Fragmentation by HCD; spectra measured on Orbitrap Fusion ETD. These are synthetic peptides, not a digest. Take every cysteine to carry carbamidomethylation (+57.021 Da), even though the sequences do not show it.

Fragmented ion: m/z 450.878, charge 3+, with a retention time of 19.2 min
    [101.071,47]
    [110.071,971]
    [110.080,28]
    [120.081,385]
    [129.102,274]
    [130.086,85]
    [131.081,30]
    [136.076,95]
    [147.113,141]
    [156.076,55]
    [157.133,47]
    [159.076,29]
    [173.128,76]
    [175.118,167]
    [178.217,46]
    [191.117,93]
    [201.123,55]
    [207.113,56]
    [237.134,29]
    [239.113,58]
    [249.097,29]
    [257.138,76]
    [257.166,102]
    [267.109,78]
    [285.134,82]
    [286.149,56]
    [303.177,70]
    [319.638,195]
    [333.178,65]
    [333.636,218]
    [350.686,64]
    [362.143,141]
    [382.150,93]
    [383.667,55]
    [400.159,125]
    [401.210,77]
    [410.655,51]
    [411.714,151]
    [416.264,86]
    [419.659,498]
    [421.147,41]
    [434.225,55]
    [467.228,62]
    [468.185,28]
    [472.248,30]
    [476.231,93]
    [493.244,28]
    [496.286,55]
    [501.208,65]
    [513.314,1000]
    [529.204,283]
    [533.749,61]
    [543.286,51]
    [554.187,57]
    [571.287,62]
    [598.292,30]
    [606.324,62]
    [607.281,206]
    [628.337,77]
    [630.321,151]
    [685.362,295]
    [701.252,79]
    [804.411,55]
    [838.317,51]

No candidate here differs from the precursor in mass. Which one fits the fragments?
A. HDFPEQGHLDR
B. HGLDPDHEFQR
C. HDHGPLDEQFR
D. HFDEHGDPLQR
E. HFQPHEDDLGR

It is D, HFDEHGDPLQR. Matched fragment ions of the b and y series: 4 for A, 3 for B, 2 for C, 18 for D and 4 for E.

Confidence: 99%
Ions assigned: y4 513.314; immonium H 110.071; b7^2 419.659; immonium F 120.081; y6 685.362; b4 529.204; b5^2 333.636; y10^2 607.281; y1 175.118; y7^2 411.714; b6^2 362.143; b3 400.159; b3-H2O 382.150; y8^2 476.231; y3 416.264; b2 285.134; internal EH 267.109; y5 628.337; a2 257.138; y2 303.177; a4 501.208; y8-H2O^2 467.228; y9^2 533.749; internal EH-CO 239.113; y2-NH3 286.149; y4-NH3 496.286; y7-H2O 804.411; b7-H2O^2 410.655; b7 838.317; immonium Q 101.071; internal EH-H2O 249.097; b8^2 468.185